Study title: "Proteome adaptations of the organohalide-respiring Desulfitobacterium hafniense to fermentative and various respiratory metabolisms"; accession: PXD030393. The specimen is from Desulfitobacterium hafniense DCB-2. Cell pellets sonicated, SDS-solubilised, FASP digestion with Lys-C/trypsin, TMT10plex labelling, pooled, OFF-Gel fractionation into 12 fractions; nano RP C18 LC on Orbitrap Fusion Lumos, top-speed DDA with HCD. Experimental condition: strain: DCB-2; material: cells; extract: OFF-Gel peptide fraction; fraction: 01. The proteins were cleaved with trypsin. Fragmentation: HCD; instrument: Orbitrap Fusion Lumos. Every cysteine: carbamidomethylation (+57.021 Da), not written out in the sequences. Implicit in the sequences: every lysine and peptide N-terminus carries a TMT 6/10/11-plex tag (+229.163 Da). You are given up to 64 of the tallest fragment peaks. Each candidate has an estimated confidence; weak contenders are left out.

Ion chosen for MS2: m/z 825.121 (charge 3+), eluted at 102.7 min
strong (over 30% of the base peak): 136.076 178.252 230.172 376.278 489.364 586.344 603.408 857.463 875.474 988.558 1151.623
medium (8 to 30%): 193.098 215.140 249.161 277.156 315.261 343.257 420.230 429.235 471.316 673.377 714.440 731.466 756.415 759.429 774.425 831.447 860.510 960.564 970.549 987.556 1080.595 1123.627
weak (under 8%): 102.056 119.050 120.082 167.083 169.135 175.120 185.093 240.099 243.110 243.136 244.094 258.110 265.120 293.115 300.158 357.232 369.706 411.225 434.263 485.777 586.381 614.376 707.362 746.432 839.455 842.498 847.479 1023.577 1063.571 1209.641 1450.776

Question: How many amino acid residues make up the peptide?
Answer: It contains 17 residues.

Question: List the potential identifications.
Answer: IQDSTTLYLEGYEQNLK
Reliability: very strong

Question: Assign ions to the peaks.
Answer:
136.076 → immonium Y
988.558 → b7
376.278 → y1
875.474 → b6
230.172 → tag ion
857.463 → b6-H2O
1151.623 → b8
489.364 → y2
586.344 → b3
603.408 → y3
731.466 → y4
774.425 → b5
860.510 → y5
673.377 → b4
1080.595 → y7
970.549 → b7-H2O
960.564 → a7
249.161 → internal LY-CO
756.415 → b5-H2O
714.440 → y4-NH3
343.257 → b1
471.316 → b2
277.156 → internal LY
1123.627 → a8
315.261 → a1
215.140 → internal TL
1209.641 → y8
244.094 → internal QD
842.498 → y5-H2O
847.479 → a6
1063.571 → y7-NH3
243.136 → internal LE
586.381 → y3-NH3
240.099 → internal EQ-H2O
293.115 → internal YE
300.158 → internal LEG
243.110 → internal QN
265.120 → internal YE-CO
746.432 → a5
1450.776 → b11
102.056 → immonium E
1023.577 → y6
258.110 → internal EQ

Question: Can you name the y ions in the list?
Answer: y1, y2, y3, y4, y5, y6, y7 and y8.

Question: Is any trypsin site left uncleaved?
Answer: It has none.

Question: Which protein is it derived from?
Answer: Methyl-accepting chemotaxis sensory transducer with Cache sensor (Dhaf_1328, B8G266), residues 51 to 67.

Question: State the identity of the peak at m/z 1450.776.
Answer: m/z 1450.776 is labelled b11, which refers to the first 11 residues (IQDSTTLYLEG), charge 1+.